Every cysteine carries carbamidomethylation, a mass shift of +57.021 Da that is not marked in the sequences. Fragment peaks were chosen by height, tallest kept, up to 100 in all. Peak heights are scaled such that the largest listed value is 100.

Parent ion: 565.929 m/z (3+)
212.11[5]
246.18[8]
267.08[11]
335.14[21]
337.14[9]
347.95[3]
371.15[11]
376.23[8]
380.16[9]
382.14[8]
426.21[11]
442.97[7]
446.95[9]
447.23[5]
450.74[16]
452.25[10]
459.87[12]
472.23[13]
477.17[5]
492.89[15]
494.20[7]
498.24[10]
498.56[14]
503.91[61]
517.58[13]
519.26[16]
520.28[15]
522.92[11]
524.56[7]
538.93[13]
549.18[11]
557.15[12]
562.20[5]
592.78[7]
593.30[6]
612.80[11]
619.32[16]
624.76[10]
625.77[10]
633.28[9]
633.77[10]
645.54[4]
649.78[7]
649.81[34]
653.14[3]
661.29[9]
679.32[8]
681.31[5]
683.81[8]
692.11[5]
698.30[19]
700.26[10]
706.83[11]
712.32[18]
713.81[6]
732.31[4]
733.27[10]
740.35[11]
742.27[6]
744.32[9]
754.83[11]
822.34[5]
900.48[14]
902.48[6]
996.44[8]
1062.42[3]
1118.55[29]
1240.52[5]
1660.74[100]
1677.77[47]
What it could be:
  EGPNGGM[+15.9949]HPNKADEVK, high
PTMs: oxidation on M7
Matched intensity: 22%
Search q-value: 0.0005
Protein match: Peptidyl-prolyl cis-trans isomerase (CCNA_03751, A0A0H3CFU0)
Location: 65-80
Precursor neutral mass: 1694.765 Da
Order not fixed by the main ion series: G5-H8, P9-D13, V15-K16
Assignments: 246.18 is y2 | 380.16 is b4-H2O | 450.74 is y8^2 | 472.23 is y4-H2O | 494.20 is b6-H2O | 503.91 is y14^3 | 522.92 is y15^3 | 649.81 is y12^2 | 661.29 is b13^2 | 706.83 is y13^2 | 900.48 is y8

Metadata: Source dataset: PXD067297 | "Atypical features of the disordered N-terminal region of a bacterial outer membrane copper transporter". Sample from Caulobacter vibrioides NA1000. Experimental condition: strain: NA1000; medium: PYE. Protease used: trypsin. The instrument was timsTOF Pro.